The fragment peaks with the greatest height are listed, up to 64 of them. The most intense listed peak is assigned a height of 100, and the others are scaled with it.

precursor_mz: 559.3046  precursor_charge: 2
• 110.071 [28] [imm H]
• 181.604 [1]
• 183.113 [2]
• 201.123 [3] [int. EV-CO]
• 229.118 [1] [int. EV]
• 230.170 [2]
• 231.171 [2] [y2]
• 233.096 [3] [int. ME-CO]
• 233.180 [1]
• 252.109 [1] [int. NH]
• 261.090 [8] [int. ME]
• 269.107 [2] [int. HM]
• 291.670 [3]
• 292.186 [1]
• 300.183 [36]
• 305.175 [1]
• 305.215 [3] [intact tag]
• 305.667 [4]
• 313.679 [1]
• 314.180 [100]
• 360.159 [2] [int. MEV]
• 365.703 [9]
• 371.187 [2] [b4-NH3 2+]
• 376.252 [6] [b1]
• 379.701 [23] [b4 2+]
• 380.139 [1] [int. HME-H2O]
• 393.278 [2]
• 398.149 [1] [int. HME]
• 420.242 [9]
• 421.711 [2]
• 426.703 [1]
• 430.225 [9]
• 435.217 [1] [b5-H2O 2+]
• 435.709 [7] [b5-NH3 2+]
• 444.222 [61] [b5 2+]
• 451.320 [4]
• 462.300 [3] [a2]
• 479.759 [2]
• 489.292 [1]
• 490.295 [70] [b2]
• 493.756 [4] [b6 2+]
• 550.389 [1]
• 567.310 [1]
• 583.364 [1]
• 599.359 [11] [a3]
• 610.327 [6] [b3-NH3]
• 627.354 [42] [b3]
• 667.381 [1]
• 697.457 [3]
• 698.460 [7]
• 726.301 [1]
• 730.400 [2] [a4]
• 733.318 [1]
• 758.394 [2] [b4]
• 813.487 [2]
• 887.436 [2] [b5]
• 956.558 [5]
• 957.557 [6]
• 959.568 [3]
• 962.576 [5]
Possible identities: {"(+304.21)-ANHMEVL": "highly likely"}
Mods: a TMTpro tag on the N-terminus
Elemental formula: C42[13C]7H81N11[15N]2O14S
Theoretical neutral mass: 1116.5922 Da
Error: +2.2 ppm
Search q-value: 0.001
Precursor neutral mass: 1116.595 Da
Peptide ends: one end was not made by the enzyme

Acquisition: The sample is from Mus musculus. Recorded for this sample: multiplex: pooled TMTpro-16plex channels of mixed experimental conditions. The digest was prepared with trypsin. How were the spectra acquired? On Orbitrap Eclipse, using HCD.